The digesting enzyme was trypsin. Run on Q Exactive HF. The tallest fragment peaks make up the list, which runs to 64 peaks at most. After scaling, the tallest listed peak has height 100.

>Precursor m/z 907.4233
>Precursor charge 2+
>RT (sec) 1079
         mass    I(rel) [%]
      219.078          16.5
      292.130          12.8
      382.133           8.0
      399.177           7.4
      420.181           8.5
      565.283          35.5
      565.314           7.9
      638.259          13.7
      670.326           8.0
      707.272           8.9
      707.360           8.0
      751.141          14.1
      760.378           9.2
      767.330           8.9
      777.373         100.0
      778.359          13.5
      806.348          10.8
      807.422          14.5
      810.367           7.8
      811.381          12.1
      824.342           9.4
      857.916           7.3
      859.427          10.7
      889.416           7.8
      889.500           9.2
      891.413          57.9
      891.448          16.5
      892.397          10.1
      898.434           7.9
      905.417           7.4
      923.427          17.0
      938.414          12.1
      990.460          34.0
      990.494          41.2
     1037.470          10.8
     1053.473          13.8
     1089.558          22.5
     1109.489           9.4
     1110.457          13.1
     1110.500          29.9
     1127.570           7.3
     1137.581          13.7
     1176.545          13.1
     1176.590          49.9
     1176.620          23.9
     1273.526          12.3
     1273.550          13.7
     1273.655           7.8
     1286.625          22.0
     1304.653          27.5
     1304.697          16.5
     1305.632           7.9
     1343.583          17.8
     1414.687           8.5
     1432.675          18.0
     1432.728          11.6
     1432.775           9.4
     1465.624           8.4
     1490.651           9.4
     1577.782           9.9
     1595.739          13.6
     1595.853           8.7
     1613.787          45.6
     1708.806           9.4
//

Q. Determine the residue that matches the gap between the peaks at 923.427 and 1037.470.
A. The match is asparagine (N): gap 114.043, residue mass 114.043.

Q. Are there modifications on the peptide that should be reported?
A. Yes, it is modified: oxidation on M2.

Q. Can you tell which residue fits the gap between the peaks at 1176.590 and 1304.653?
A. The peaks are 128.063 apart, matching glutamine (Q) with residue mass 128.059.

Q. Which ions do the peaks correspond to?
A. 219.078 -> b2, 292.130 -> internal-YQ, 565.283 -> y4, 638.259 -> b5, 707.272 -> b6-H2O, 777.373 -> y6, 806.348 -> b7-H2O, 859.427 -> b8-CH4SO, 891.413 -> y7, 905.417 -> b8-H2O, 923.427 -> b8, 990.494 -> y8, 1037.470 -> b9, 1089.558 -> y9, 1176.590 -> y10, 1286.625 -> y11-H2O, 1304.653 -> y11, 1414.687 -> y12-H2O, 1432.675 -> y12, 1595.739 -> y13

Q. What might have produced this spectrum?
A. AM[+15.9949]YQQSVVNPDGFWR (very strong)

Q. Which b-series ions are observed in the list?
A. b2, b5, b8 and b9.

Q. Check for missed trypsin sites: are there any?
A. The peptide contains none.

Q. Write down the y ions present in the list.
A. y4, y6, y7, y8, y9, y10, y11, y12 and y13.

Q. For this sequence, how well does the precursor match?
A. The deviation from the calculated m/z of 907.4200 is +3.7 ppm.